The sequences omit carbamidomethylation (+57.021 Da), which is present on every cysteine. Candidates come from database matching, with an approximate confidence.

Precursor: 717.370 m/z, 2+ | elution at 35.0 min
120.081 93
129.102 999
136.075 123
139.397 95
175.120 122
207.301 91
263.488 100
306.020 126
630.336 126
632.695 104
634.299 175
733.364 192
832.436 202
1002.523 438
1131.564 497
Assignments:
* 175.120 = y1
* 630.336 = y11^2+
* 634.299 = y5
* 733.364 = y6
* 832.436 = y7
* 1002.523 = y9
* 1131.564 = y10
Rank 1: SSKEGLVVQMEAR (90%)
Modified residues: none
Formula: C59H104N18O21S
Calculated monoisotopic mass: 1432.7344 Da
Explained intensity: 50%
Backbone bonds with an ion: 7 of 12
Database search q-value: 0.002
Source protein: Cingulin-like protein 1 (CGNL1, Q0VF96)
Position in protein: 1142-1154
Protein's organism: Homo sapiens
Order not fixed by the main ion series: G5-L6, Q9-A12

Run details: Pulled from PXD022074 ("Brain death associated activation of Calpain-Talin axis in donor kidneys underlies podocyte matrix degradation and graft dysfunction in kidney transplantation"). The specimen is from Homo sapiens. The sample: run type: fraction series; material: kidney cortex biopsy, pooled; fraction: gel slice 06. Proteolysis: trypsin. The experiment used Q Exactive HF as its mass spectrometer.